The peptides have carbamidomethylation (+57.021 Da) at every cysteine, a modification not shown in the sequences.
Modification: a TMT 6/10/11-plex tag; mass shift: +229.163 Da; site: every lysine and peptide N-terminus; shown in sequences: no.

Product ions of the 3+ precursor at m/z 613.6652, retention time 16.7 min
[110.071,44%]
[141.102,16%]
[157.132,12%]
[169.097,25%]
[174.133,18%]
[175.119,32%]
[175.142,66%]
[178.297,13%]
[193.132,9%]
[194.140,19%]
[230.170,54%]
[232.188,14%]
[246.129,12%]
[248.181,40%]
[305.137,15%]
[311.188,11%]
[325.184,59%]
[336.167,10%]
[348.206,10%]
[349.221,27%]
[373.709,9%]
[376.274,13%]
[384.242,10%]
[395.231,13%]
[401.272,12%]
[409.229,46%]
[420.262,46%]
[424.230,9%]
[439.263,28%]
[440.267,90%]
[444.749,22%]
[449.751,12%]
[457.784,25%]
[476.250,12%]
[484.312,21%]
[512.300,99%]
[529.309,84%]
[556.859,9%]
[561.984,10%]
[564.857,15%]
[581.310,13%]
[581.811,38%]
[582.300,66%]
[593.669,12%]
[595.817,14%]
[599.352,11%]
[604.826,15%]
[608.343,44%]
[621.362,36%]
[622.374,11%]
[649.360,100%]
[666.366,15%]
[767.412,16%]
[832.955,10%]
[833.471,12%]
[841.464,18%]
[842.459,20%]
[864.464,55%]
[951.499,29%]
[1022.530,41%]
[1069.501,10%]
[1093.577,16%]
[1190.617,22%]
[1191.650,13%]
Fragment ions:
110.07  immonium H
141.10  int(PA-CO)
169.10  int(PA)
175.12  y1
230.17  whole tag
325.18  b4++
336.17  int(PTH)
373.71  b5++
384.24  b2
409.23  b6++
424.23  y8-NH3++
444.75  b7++
476.25  y9++
484.31  a3
512.30  b3
529.31  y5
595.82  y12++
621.36  a4
649.36  b4
666.37  y6
767.41  y7
864.46  y8
951.50  y9
1022.53  y10
1093.58  y11
1190.62  y12
Peptide: PGQHPAASPTHPGTVR
Estimated probability: 0.99
Modifications: only the fixed ones; Elemental formula: C77[13C]4H128N25[15N]O23; Share of listed intensity explained: 52%; Cleavages seen: 11 of 15; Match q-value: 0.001; From protein: Kinesin-1 heavy chain (Kif5b, Q61768); Protein positions: 926-941; Order not shown by the fragments: P1-G2, P12-V15

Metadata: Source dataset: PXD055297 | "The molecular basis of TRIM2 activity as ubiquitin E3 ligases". Organisms in this study: Homo sapiens and Mus musculus. The sample: method: TMT isobaric labelling, high pH reversed-phase fractionation, nanoLC-MS/MS DDA; fraction: fraction 7. Digest: trypsin. Fragmented using HCD.